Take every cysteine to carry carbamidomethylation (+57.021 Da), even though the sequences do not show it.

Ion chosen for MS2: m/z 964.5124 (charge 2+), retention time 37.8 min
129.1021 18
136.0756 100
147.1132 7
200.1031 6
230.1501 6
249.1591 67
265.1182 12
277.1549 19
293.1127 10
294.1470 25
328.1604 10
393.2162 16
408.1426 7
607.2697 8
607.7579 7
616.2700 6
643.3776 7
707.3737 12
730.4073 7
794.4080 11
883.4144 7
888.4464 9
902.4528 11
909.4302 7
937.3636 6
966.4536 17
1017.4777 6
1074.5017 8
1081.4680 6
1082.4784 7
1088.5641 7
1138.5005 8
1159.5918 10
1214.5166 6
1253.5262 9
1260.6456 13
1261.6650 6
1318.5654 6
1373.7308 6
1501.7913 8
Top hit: AQQVQLTATVAESQLGQR
Match confidence: probable, 90%
Alternatives: none in contention
Modified residues: none; Formula: C80H138N26O29; Backbone bonds with an ion: 8 of 17; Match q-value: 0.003; Neutral mass: 1927.010 Da; Order not fixed by the main ion series: A1-Q2, T9-V10, A11-R18
Assignments: 888.4464 y8; 1088.5641 y10; 1159.5918 y11; 1260.6456 y12; 1373.7308 y13; 1501.7913 y14; 200.1031 b2; 328.1604 b3

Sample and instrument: The proteins had been digested by trypsin. Spectra were acquired by HCD fragmentation; the instrument was Q Exactive.